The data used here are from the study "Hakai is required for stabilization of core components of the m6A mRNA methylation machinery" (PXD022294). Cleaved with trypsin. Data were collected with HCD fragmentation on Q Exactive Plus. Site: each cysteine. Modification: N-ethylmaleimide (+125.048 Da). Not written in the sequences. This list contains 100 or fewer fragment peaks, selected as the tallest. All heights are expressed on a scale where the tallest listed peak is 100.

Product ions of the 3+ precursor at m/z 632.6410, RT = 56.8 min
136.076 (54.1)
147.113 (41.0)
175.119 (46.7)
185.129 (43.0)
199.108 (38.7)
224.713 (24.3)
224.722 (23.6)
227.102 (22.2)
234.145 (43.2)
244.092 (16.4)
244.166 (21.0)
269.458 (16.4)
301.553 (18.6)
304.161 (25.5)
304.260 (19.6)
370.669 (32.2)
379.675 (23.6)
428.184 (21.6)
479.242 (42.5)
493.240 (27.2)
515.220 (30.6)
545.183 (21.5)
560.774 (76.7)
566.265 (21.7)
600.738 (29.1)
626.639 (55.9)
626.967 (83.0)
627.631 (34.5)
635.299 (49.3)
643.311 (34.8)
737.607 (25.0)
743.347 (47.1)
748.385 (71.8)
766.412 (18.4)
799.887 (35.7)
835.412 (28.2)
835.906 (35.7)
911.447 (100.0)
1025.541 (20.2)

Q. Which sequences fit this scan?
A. RDENKDNLYLNESASK [99%]

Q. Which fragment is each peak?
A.
136.076,imm. Y
147.113,y(1)
234.145,y(2)
244.092,int. EN
370.669,b(6)-H2O^2
379.675,b(6)^2
428.184,b(7)-NH3^2
493.240,b(8)^2
515.220,b(4)
626.639,precursor-H2O^3
626.967,precursor-NH3^3
635.299,y(6)
643.311,b(5)
748.385,y(7)
911.447,y(8)

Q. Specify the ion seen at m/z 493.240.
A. m/z 493.240 = b(8)^2; the first 8 residues (RDENKDNL), charge 2+.